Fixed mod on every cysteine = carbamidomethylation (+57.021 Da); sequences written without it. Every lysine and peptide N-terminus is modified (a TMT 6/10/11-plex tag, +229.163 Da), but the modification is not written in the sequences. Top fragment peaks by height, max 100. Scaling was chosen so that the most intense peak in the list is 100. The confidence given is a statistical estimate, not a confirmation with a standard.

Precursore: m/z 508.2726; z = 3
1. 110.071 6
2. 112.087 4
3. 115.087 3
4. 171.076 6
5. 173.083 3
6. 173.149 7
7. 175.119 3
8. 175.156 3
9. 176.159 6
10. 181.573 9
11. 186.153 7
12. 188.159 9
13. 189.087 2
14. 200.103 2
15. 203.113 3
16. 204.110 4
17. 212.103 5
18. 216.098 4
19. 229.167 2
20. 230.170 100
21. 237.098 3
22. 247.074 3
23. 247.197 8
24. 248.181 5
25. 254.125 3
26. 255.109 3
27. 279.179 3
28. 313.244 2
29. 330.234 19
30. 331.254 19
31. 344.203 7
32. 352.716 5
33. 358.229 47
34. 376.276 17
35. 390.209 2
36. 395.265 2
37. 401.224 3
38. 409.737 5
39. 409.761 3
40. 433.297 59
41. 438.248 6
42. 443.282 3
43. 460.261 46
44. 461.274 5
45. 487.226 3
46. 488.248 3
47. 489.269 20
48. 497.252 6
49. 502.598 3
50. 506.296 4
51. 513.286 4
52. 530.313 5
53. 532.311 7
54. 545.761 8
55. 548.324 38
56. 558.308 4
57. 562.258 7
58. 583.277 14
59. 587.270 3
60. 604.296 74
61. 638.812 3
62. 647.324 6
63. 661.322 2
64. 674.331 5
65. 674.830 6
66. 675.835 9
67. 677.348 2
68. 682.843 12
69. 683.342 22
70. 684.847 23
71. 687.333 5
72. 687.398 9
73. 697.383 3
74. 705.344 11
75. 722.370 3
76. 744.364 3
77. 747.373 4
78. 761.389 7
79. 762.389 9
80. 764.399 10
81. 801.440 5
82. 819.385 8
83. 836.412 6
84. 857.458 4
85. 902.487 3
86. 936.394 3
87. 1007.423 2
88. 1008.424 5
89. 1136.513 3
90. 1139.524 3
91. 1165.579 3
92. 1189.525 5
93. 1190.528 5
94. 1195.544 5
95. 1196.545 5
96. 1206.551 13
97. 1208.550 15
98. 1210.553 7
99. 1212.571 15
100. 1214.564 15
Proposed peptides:
  QMDTNRDGK 99%
Modifications: only the fixed ones; Monoisotopic mass: 1521.7975 Da; Mass error: -1.0 ppm; Backbone bonds with an ion: 8 of 8; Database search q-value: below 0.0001; Measured neutral mass: 1521.796 Da
Peaks accounted for: {"230.17": "whole tag", "604.30": "b3", "433.30": "y2", "358.23": "b1", "460.26": "y6^2", "548.32": "y3", "489.27": "b2", "330.23": "a1", "376.28": "y1", "705.34": "b4", "687.40": "y4-NH3", "545.76": "b7^2", "819.39": "b5", "344.20": "y4-NH3^2", "461.27": "a2", "530.31": "y3-H2O", "801.44": "y5-NH3", "352.72": "y4^2", "409.74": "y5^2", "687.33": "b4-H2O", "216.10": "int(TN)", "112.09": "immonium R-NH3", "247.07": "int(MD)", "502.60": "precursor-NH3^3", "487.23": "int(DTNR)", "401.22": "y5-NH3^2", "902.49": "y6-NH3", "488.25": "b6^2", "587.27": "b3-NH3", "1165.58": "y8", "677.35": "a4"}

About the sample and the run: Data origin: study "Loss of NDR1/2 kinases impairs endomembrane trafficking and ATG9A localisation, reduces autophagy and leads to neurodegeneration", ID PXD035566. Organism of origin: Mus musculus. For digestion, trypsin was used. Instrument: Orbitrap Eclipse (fragmentation by HCD).